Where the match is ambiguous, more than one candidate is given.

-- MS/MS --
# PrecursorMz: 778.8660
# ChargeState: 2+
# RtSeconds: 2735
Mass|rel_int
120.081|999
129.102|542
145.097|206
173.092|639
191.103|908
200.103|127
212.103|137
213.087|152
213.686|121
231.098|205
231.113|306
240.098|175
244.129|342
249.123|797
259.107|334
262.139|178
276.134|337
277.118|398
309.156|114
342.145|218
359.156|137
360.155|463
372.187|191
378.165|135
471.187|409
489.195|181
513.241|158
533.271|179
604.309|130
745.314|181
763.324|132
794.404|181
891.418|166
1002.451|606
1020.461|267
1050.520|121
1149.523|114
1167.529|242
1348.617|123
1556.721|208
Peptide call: EFTEQQKEFQATA (firm, 99%)
Formula: C68H101N17O25
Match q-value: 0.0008
Source protein: Medium-chain specific acyl-CoA dehydrogenase, mitochondrial (ACADM, P11310)
Protein positions: 40-52
Precursor neutral mass: 1555.717 Da
Order taken from the database: E1-F2, T12-A13
Marked peaks:
imm F	120.081
y2-H2O	173.092
y2	191.103
int(QA)	200.103
int(TE-H2O)	213.087
int(TE)	231.098
y3-H2O	244.129
a2	249.123
b2-H2O	259.107
y3	262.139
int(FQ)	276.134
b2	277.118
int(TEQ)	359.156
b3-H2O	360.155
y4-H2O	372.187
b3	378.165
b4-H2O	489.195
int(QKEF)	533.271
b6-H2O	745.314
b6	763.324
y7	794.404
b7	891.418
b8-H2O	1002.451
b8	1020.461
y9	1050.520
b9-H2O	1149.523
b9	1167.529
b11-H2O	1348.617
parent	1556.721

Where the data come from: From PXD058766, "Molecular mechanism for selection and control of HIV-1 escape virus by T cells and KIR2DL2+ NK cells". Species in the dataset: Homo sapiens and Human immunodeficiency virus 1. Experimental condition: strain: CD4.221-C*12:02; material: B lymphoblastoid cells; treatment: HIV-1 NL4-3 PolV472A infection; genotype: virus Pol V472A mutant; time: 3 days post infection; extract: HLA class I peptides (W6/32 immunoprecipitation); fraction: odd fraction pool. Data were acquired on peptides that had not been treated with a protease. Instrument used: Q Exactive HF.